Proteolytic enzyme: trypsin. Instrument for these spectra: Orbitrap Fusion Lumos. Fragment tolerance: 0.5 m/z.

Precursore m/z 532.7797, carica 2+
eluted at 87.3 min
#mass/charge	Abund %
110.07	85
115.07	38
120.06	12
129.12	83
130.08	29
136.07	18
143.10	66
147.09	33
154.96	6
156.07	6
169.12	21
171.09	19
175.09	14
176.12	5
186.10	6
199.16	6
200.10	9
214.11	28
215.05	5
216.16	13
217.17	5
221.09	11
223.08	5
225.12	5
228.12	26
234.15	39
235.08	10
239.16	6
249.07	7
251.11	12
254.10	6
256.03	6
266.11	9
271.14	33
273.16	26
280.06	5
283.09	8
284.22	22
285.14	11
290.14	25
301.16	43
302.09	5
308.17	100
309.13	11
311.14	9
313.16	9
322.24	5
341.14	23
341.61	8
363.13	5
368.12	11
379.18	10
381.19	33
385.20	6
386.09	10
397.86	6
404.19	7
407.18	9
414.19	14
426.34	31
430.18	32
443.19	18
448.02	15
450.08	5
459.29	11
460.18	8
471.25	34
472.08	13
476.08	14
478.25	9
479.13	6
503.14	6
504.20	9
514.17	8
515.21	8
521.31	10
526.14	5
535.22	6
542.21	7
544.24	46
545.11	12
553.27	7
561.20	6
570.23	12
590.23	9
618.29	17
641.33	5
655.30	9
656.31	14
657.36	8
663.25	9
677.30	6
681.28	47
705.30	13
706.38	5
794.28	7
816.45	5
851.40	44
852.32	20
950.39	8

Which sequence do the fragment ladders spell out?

The precursor at m/z 532.7797 with charge 2+ has a neutral mass of 1063.545 Da.

With water plus a proton (19.018) as the starting point, the y ladder from the C-terminus reads:
y1 147.09: +128.07 = K/Q
y2 234.15: +87.06 = S
y3 381.19: +147.04 = F
y4 544.24: +163.05 = Y
y5 681.28: +137.04 = H
y7 851.40: +170.12 = a gap that may be A + V, or G + L/I (this step gives no order)
y8 950.39: +98.99 = V
From the last y ion to the whole peptide (MH+): 114.16 = tentatively N, or G + G

b-ion ladder, read starting at the N-terminus, from a single proton (1.007):
b? 115.07: +114.06 = tentatively N, or G + G
b? 214.11: +99.04 = V
b? 271.14: +57.03 = G
b? 521.31: +250.17 = a gap that may be H + L/I, or S + Y (this step gives no order)

From b 271.14, y 681.28 and the neutral mass: 113.14 = L/I

These steps get as far as [114.06 Da]VGLHYFS(K/Q), leaving the gaps open. Each L may be isoleucine.

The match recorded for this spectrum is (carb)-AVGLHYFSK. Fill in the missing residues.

(carb)-A accounts for the 114.06 gap (calc. 114.043).
Total: 1063.545 Da calculated, 1063.545 Da from the precursor.

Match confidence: good, 90%
Peak annotations: 110.07 is imm(H); 115.07 is b1; 120.06 is imm(F); 129.12 is y1-H2O; 136.07 is imm(Y); 147.09 is y1; 186.10 is a2; 214.11 is b2; 216.16 is y2-H2O; 234.15 is y2; 271.14 is b3; 341.14 is y5 2+; 363.13 is y3-H2O; 381.19 is y3; 397.86 is y6 2+; 426.34 is y7 2+; 521.31 is b5; 526.14 is y4-H2O; 544.24 is y4; 545.11 is y4 isotope; 656.31 is a6; 663.25 is y5-H2O; 681.28 is y5; 851.40 is y7; 852.32 is y7 isotope; 950.39 is y8